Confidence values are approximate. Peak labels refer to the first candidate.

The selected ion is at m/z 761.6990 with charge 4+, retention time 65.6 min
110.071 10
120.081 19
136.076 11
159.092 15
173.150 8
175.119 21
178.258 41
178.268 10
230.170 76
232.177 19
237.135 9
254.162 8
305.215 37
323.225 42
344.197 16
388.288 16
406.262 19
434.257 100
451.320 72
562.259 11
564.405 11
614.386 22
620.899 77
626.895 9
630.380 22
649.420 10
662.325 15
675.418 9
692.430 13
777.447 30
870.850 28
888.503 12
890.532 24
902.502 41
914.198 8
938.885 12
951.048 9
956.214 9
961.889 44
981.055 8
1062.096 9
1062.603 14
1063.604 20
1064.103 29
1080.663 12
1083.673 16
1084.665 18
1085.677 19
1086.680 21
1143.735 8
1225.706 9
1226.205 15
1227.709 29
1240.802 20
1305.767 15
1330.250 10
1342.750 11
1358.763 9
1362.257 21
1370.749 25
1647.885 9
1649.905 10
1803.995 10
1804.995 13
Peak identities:
m/z 120.081: immonium F
m/z 136.076: immonium Y
m/z 305.215: intact tag
m/z 344.197: int(PVF)
m/z 406.262: a_1
m/z 434.257: b_1
m/z 451.320: y_1
m/z 614.386: y_2
m/z 620.899: y_5 2+
m/z 630.380: b_3
m/z 777.447: b_4
m/z 870.850: y_17 3+
m/z 890.532: b_5
m/z 902.502: b_13 2+
m/z 951.048: y_11 2+
m/z 1143.735: y_4
m/z 1240.802: y_5
m/z 1305.767: y_17 2+
m/z 1803.995: b_13
m/z 1804.995: b_13 isotope
Best match: [TMTpro]-EPVFIPRPGITYEPPK[TMTpro]YK[TMTpro]
Conf.: very strong
Other possibilities: n/a
Calculated monoisotopic mass: 3042.7728 Da
Error: -1.9 ppm
Explained intensity: 44%
Bond coverage: 9 of 17
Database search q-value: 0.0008
Protein's organism: Mus musculus

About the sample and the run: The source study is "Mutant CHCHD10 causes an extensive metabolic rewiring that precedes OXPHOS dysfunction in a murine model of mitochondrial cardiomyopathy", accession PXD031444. Taxonomy: Mus musculus. Experimental condition: material: heart. enzyme=trypsin. Measured on Orbitrap Fusion Lumos (HCD).